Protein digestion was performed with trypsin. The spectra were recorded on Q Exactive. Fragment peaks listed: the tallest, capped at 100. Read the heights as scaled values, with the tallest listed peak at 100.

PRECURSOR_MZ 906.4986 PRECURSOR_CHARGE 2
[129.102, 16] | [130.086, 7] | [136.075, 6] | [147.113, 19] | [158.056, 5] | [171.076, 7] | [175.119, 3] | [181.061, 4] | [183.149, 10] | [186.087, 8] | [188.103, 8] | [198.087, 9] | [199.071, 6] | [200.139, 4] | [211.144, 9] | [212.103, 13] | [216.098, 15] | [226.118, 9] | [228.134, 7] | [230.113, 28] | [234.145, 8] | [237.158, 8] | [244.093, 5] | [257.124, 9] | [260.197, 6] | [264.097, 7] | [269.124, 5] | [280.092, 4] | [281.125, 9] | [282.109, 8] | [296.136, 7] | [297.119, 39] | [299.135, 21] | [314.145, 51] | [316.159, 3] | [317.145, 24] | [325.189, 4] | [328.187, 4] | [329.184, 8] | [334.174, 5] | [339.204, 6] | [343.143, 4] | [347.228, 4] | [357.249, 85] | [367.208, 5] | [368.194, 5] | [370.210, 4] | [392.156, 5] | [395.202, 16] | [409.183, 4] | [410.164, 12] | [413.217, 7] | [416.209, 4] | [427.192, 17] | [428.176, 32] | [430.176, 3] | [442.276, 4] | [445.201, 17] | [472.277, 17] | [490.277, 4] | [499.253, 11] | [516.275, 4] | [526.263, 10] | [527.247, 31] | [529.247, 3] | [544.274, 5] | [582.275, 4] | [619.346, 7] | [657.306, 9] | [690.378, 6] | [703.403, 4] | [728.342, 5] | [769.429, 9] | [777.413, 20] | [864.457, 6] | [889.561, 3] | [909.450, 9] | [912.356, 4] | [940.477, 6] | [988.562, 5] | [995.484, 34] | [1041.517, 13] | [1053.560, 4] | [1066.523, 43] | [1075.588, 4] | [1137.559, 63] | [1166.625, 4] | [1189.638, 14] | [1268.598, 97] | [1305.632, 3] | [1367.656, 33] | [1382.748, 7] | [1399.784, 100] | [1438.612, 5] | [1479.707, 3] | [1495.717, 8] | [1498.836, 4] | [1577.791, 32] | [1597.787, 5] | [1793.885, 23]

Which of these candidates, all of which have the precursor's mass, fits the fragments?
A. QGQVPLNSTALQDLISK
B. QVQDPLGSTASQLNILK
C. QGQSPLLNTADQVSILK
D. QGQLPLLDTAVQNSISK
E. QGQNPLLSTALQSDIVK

(A)

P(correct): 99%
Matched peaks: y1 +K (147.113), y2 +S (234.145), y3 +I (347.228), y6 +QDL (703.403), y9 +TAL (988.562), y10 +S (1075.588), y11 +N (1189.638), y13 +PL (1399.784), y14 +V (1498.836), b2 +QG (186.087), b3 +Q (314.145), b4 +V (413.217), y1-H2O (129.102), y1-NH3 (130.086), y13-NH3 (1382.748), b3-H2O (296.136), b3-NH3 (297.119), b4-H2O (395.202), int(QVP) (325.189)
Likely co-fragmented peptide: QSTQVMAASMSAFDPLK (2+, m/z 906.44): b2 (216.098), y2 (260.197), b3 (317.145), y3 (357.249), b4 (445.201), y4 (472.277), b5 (544.274), y5 (619.346), y6 (690.378), y7 (777.413), y9 (995.484), y10 (1066.523), y11 (1137.559), y12 (1268.598), y14 (1495.717)